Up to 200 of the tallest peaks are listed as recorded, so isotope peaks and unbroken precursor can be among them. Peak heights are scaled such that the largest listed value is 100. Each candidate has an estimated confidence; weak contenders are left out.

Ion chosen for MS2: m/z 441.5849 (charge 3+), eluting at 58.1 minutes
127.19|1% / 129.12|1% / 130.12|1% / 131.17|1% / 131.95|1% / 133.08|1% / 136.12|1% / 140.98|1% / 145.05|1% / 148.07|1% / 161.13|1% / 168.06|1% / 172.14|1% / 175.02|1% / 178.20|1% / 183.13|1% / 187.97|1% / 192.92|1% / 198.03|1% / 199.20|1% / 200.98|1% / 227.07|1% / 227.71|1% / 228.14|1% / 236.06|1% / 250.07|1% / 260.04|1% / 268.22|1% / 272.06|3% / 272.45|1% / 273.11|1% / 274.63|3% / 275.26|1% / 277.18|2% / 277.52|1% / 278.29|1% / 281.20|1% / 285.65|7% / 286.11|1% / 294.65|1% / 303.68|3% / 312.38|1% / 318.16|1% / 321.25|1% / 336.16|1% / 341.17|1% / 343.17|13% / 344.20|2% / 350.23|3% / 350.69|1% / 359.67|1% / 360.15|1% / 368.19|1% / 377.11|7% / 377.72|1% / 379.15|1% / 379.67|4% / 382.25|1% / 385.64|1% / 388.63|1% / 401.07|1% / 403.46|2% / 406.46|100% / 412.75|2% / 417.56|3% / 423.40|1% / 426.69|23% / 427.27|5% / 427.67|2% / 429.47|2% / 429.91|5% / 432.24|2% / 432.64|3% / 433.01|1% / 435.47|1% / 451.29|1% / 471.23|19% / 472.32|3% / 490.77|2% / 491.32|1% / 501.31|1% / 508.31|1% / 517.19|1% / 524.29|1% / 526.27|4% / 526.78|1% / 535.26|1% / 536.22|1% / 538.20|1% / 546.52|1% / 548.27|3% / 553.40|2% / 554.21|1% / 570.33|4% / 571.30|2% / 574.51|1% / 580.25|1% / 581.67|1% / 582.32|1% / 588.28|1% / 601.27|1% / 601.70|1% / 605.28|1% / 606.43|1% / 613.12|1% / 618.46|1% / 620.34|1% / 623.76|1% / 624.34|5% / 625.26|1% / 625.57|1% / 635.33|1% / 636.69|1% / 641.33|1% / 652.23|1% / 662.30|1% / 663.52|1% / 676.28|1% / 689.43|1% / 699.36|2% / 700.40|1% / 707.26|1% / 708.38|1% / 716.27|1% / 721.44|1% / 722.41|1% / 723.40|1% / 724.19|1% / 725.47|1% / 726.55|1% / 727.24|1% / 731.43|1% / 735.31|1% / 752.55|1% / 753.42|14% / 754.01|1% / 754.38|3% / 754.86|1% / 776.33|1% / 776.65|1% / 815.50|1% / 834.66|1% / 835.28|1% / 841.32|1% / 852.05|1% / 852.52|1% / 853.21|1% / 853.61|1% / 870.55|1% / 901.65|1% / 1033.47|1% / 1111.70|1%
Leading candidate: [TMTpro]-FTAEVQAPR (99%)
Chemical formula: C53[13C]7H96N14[15N]2O17
Explained intensity: 34%
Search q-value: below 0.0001
Protein match: Beta-lactamase class C penicillin binding protein (KY5_2462, A0A291Q6R9)
Protein positions: 159-167
Organism: Streptomyces formicae
Order taken from the database: F1-T2, P8-R9
Peaks accounted for: [(272.06, "y2"), (285.65, "y5^2"), (343.17, "y3"), (350.23, "y6^2"), (426.69, "b5^2"), (471.23, "y4"), (472.32, "y4 isotope"), (526.27, "b7^2"), (553.40, "b2"), (554.21, "b2 isotope"), (570.33, "y5"), (571.30, "y5 isotope"), (624.34, "b3"), (625.26, "b3 isotope"), (699.36, "y6"), (700.40, "y6 isotope"), (753.42, "b4")]

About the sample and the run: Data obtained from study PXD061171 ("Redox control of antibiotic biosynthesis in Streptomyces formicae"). Species sampled: Streptomyces formicae. Experimental condition: material: whole-cell biomass; medium: SFM agar; time: 5 days growth. Proteins were proteolysed with trypsin. Mass spectrometer: Orbitrap Eclipse. Fragmentation method: CID. Fragments were measured at unit resolution, so match them within 0.5 m/z.